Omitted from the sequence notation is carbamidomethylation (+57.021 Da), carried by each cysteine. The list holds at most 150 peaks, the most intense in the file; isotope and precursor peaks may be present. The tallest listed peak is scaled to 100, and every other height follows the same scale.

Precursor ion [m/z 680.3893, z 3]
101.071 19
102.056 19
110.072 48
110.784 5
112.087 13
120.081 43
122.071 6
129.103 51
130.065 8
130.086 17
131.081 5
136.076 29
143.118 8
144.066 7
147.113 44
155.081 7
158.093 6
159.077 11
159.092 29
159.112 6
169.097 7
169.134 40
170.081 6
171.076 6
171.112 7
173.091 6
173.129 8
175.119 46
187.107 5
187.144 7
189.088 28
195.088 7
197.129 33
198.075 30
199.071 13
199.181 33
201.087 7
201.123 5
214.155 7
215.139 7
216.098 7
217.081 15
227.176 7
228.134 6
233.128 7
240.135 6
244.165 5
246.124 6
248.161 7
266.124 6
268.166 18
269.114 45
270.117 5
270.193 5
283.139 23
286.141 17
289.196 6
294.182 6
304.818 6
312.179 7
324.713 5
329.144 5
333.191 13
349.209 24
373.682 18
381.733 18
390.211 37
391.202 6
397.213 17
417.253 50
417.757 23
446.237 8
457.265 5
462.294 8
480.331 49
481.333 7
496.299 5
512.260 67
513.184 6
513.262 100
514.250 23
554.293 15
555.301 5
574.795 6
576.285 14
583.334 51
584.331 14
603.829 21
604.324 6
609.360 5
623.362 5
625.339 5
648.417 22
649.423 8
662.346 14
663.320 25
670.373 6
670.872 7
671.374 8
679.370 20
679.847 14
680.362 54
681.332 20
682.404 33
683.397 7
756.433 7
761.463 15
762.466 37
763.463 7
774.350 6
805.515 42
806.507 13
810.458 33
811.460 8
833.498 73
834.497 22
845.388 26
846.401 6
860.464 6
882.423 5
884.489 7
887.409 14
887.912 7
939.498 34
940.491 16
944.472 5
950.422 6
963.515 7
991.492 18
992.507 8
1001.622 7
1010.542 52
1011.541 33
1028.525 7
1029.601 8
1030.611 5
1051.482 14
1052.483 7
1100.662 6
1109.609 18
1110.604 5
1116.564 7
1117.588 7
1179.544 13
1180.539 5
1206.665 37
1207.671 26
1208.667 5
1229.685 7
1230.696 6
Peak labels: 101.071 [immonium Q], 102.056 [immonium E], 110.072 [immonium H], 112.087 [immonium R-NH3], 158.093 [y(1)-NH3], 175.119 [y(1)], 268.166 [int(APV)], 270.193 [b(2)], 283.139 [int(PAN)], 289.196 [b(5)²⁺], 312.179 [y(2)], 324.713 [b(6)²⁺], 329.144 [int(AEQ)], 333.191 [y(6)-NH3²⁺], 381.733 [b(7)²⁺], 397.213 [y(7)-NH3²⁺], 417.253 [b(8)²⁺], 417.757 [b(8)²⁺ 13C], 457.265 [b(9)-NH3²⁺], 480.331 [b(4)], 481.333 [b(4) 13C], 496.299 [y(4)], 583.334 [y(5)], 603.829 [y(11)²⁺], 648.417 [b(6)], 649.423 [b(6) 13C], 670.373 [b(13)-H2O²⁺], 670.872 [b(13)-NH3²⁺], 671.374 [b(13)-NH3²⁺ 13C], 682.404 [y(6)], 762.466 [b(7)], 763.463 [b(7) 13C], 810.458 [y(7)], 811.460 [y(7) 13C], 833.498 [b(8)], 834.497 [b(8) 13C], 939.498 [y(8)], 1010.542 [y(9)], 1011.541 [y(9) 13C], 1100.662 [b(11)], 1109.609 [y(10)], 1110.604 [y(10) 13C], 1206.665 [y(11)], 1207.671 [y(11) 13C], 1208.667 [y(11) 13C2], 1229.685 [b(12)], 1230.696 [b(12) 13C]
Ranked matches: {"RIPLPANAPVAEQVSALHR": 0.99}
Modified residues: none
Formula: C90H151N29O25
Precursor error: +1.2 ppm
Matched intensity: 39%
Bonds covered: 15 of 18
Protein match: Beta-ureidopropionase (UPB1, Q9UBR1)
Organism: Homo sapiens
Neutral mass: 2038.146 Da
Stretches of unproven order: R1-I2, P3-L4, A16-L17

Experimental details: Sample origin: Homo sapiens. Sample conditions: material: liver tissue; method: LC-MS/MS, Q Exactive HF. The data were collected using HCD fragmentation.